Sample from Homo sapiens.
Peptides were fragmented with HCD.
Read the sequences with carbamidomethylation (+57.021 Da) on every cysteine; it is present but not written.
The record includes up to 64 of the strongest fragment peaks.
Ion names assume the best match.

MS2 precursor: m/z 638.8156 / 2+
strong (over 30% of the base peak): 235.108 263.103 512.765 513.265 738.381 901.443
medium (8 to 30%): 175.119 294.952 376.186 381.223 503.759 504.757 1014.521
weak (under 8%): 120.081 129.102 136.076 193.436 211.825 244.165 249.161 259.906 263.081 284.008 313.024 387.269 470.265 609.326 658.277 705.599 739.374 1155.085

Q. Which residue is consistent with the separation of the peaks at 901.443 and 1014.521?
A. A gap of 113.078 fits leucine or isoleucine (L/I), residue mass 113.084.

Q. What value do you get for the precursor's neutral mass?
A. Result 1275.617 Da; calc: (m/z − 1.00728) × 2.

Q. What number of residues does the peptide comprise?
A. 10 residues in total.

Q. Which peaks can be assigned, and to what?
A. y2 +PK 244.165 | y3 +H 381.223 | y5 +EV 609.326 | y6 +E 738.381 | y7 +Y 901.443 | y8 +L 1014.521 | b2 +DF 263.103 | b3 +L 376.186 | y1-H2O 129.102 | a2 235.108 | imm. F 120.081 | imm. Y 136.076

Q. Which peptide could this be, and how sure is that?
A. DFLYEEVHPK
Estimated probability: 99%
Also possible: none found

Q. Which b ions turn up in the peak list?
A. b2 and b3.